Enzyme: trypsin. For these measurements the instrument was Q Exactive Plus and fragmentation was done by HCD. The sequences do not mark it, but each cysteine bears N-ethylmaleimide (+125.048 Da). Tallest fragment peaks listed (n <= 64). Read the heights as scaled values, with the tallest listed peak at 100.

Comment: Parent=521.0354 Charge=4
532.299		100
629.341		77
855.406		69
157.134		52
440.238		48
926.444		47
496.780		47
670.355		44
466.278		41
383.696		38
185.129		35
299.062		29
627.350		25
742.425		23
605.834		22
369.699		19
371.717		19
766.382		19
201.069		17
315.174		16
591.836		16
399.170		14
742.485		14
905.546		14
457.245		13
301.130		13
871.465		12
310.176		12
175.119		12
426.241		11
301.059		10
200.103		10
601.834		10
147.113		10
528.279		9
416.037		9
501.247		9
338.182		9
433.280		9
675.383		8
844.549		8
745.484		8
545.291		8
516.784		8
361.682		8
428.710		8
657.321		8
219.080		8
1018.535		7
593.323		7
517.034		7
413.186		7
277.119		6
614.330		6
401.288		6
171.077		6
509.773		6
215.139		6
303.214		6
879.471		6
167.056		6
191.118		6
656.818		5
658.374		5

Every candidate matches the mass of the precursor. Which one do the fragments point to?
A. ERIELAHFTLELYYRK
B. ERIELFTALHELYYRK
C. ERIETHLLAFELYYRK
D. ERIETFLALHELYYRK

Option: C; peptide: ERIETHLLAFELYYRK. How many b and y ions match? 12 for A, 11 for B, 22 for C and 11 for D.

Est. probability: 99%
Ion assignments: 147.113 y1 | 303.214 y2 | 466.278 y3 | 629.341 y4 | 315.174 y4^2+ | 742.425 y5 | 371.717 y5^2+ | 871.465 y6 | 1018.535 y7 | 509.773 y7^2+ | 545.291 y8^2+ | 601.834 y9^2+ | 658.374 y10^2+ | 528.279 b4 | 766.382 b6 | 383.696 b6^2+ | 879.471 b7 | 440.238 b7^2+ | 496.780 b8^2+ | 532.299 b9^2+ | 605.834 b10^2+ | 670.355 b11^2+ | 593.323 y9-NH3^2+ | 191.118 b3-H2O^2+ | 516.784 parent-NH3^4+ | 157.134 internal LA-CO | 185.129 internal LA | 277.119 internal FE | 517.034 parent-NH3^4+ 13C